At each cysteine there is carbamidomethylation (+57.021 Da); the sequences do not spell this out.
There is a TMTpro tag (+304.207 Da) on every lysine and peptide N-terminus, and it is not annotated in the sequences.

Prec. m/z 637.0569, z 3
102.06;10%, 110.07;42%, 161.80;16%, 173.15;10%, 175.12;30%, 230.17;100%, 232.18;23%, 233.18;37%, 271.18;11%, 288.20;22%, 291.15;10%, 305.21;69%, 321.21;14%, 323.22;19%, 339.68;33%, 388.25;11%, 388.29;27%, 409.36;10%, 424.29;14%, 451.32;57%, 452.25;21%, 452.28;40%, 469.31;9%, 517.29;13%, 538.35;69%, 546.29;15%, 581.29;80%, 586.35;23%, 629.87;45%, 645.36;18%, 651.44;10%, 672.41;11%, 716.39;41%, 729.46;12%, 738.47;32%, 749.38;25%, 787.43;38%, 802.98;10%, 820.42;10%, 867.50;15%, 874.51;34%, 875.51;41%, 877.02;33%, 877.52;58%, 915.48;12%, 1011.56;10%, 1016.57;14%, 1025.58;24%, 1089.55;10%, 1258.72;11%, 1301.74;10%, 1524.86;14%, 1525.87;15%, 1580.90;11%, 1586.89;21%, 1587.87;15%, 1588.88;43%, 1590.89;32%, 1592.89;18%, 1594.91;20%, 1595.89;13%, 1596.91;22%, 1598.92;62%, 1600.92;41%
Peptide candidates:
1. FKGTESISK | very strong, 99%
Monoisotopic mass: 1908.1502 Da; Matched intensity: 24%; Backbone bonds with an ion: 7 of 8; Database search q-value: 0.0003; Measured neutral mass: 1908.149 Da
Ion assignments:
intact tag: 305.21
y2: 538.35
y1: 451.32
b6^2+: 629.87
b1: 452.28
y4: 738.47
y7: 1025.58
b5^2+: 586.35
y5: 867.50
a1: 424.29
y3: 651.44
immonium E: 102.06
Likely co-fragmented peptide: M(ox)EPAASSQAAVEELR (3+, m/z 636.99): y1 175.12, y2 288.20, y4 546.29, b2 581.29, y5 645.36, y6 716.39, b4 749.38, y7 787.43, b5 820.42, y8 915.48, y10 1089.55

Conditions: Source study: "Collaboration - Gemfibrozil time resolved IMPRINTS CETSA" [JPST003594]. The sample under study is from Homo sapiens. Sample conditions: strain: PC3; fraction: 18. Cleavage enzyme: trypsin. Instrument used: Q Exactive. Fragmentation used: HCD.